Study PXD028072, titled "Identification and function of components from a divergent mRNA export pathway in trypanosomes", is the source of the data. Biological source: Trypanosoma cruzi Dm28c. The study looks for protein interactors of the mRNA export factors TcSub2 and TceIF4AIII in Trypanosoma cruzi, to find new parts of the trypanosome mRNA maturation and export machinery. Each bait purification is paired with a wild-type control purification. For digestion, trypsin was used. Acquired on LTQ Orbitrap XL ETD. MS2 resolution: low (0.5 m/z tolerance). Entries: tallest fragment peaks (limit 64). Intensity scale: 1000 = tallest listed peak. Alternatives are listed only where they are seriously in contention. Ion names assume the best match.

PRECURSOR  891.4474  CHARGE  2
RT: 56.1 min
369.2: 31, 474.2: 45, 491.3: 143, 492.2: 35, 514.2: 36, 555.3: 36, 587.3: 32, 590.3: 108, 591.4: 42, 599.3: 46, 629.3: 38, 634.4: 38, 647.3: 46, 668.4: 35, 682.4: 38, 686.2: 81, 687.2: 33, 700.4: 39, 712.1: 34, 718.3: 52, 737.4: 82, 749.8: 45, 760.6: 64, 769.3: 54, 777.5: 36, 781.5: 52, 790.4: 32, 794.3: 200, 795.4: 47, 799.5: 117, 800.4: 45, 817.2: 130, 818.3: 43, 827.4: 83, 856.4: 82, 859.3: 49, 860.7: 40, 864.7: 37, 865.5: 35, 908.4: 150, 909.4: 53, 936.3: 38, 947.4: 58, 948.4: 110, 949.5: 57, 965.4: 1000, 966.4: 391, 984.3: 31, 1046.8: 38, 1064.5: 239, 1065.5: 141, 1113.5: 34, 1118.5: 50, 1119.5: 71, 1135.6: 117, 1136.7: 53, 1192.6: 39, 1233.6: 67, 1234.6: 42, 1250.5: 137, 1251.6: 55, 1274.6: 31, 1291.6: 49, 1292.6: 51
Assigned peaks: {"491.3": "y(4)", "492.2": "y(4) iso1", "514.2": "b(5)-H2O", "590.3": "y(5)", "591.4": "y(5) iso1", "629.3": "b(6)-H2O", "647.3": "b(6)", "682.4": "y(13)(2+)", "700.4": "b(7)-H2O", "718.3": "b(7)", "737.4": "y(6)", "769.3": "y(15)(2+)", "794.3": "y(7)", "795.4": "y(7) iso1", "799.5": "b(8)-H2O", "800.4": "b(8)-H2O iso1", "817.2": "b(8)", "818.3": "b(8) iso1", "856.4": "b(9)-H2O", "908.4": "y(8)", "909.4": "y(8) iso1", "947.4": "y(9)-H2O", "948.4": "y(9)-NH3", "949.5": "y(9)-NH3 iso1", "965.4": "y(9)", "966.4": "y(9) iso1", "1064.5": "y(10)", "1065.5": "y(10) iso1", "1118.5": "y(11)-NH3", "1135.6": "y(11)", "1136.7": "y(11) iso1", "1192.6": "b(12)", "1233.6": "y(12)-NH3", "1234.6": "y(12)-NH3 iso1", "1250.5": "y(12)", "1251.6": "y(12) iso1", "1274.6": "b(13)-NH3", "1291.6": "b(13)"}
Best match: MLSSLDAVGNGFVNTTR
Match probability: 99%
PTMs: none
Elemental formula: C75H124N22O26S
Precursor mass error: +1.4 ppm
Bond coverage: 11 of 16
Neutral mass: 1780.880 Da
Order not fixed by the main ion series: M1-L2, N14-R17